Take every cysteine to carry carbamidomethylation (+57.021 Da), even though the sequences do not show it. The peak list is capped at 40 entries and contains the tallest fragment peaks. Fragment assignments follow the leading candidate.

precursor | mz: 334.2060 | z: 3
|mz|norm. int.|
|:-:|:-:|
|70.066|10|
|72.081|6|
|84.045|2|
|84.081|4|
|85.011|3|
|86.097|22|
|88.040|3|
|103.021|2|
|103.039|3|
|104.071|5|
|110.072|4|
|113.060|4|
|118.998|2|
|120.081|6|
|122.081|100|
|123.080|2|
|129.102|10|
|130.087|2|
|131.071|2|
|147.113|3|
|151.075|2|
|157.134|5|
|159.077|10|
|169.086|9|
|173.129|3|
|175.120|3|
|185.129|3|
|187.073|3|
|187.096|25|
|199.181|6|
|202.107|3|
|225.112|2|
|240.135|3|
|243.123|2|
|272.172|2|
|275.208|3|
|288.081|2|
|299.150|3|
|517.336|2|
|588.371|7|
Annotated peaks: 147.113 -> y1 | 275.208 -> y2 | 517.336 -> y4 | 588.371 -> y5 | 187.073 -> b2 | 129.102 -> y1-H2O | 130.087 -> y1-NH3 | 88.040 -> a1 | 159.077 -> a2 | 84.045 -> immonium E-H2O | 84.081 -> immonium K-NH3 | 86.097 -> immonium L/I
Putative peptide: DALIAIEKK
Posterior probability: 0.99
Calculated mass: 999.5964 Da | Precursor error: -0.3 ppm | Explained intensity: 25% | Bonds covered: 5 of 8 | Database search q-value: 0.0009 | Protein match: Leucine--tRNA ligase, cytoplasmic (CDC60, P26637) | Position in protein: 14-22 | Order taken from the database: D1-A2, I6-E7

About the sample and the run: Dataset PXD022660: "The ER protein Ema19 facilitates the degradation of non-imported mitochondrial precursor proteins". Species in the dataset: Chlamydomonas reinhardtii and Saccharomyces cerevisiae. Sample conditions: material: cell lysate; medium: full medium with 2% glucose; extract: GFP-Trap co-immunoprecipitation, on-bead tryptic digest. Proteins were proteolysed with trypsin. Note that the instrument was Q Exactive HF. Fragment peaks have been charge-reduced to 1+ wherever their charge could be determined.